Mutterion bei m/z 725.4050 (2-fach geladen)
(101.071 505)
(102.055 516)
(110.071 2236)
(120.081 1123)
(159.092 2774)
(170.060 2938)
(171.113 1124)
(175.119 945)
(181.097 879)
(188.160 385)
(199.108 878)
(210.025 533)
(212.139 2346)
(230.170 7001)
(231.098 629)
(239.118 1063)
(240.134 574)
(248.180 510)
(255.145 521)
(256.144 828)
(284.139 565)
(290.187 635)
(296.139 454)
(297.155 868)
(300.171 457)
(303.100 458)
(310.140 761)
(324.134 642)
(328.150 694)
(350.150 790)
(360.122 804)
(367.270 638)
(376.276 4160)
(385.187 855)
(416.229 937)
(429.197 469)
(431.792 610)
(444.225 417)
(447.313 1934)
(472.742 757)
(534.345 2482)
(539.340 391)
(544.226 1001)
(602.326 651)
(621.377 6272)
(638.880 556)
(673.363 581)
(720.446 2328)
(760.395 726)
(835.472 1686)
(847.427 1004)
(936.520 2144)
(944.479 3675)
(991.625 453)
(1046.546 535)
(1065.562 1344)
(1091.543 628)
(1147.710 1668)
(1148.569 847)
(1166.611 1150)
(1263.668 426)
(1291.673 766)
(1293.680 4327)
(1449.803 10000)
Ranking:
1. (+42.01)-MEGVEEK(+229.16)K(+229.16) [strong]
PTMs: acetylation on the N-terminus, a TMT 6/10/11-plex tag on K7 and a TMT 6/10/11-plex tag on K8; Formula: C57[13C]8H110N12[15N]2O20S; Monoisotopic mass: 1448.7951 Da; Mass error: +0.3 ppm; Backbone bonds with an ion: 5 of 7; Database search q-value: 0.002; Protein match: Large ribosomal subunit protein uL30 (RPL7, P18124); Residues: 1-8; Protein's organism: Homo sapiens; Order taken from the database: E5-K7
Annotation: 102.055 = E immonium; 230.170 = intact tag; 303.100 = b2; 360.122 = b3; 376.276 = y1; 638.880 = y7 2+; 991.625 = y4; 1147.710 = y6; 1449.803 = precursor

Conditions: Organism: Homo sapiens. Sample details: material: esophageal biopsy; multiplexed: Barrett's esophagus, paired adjacent normal and non-Barrett's control biopsies. The protease here was trypsin. Spectra were acquired on Q Exactive HF-X. Charge deconvolution was applied to those fragments whose charge was readable.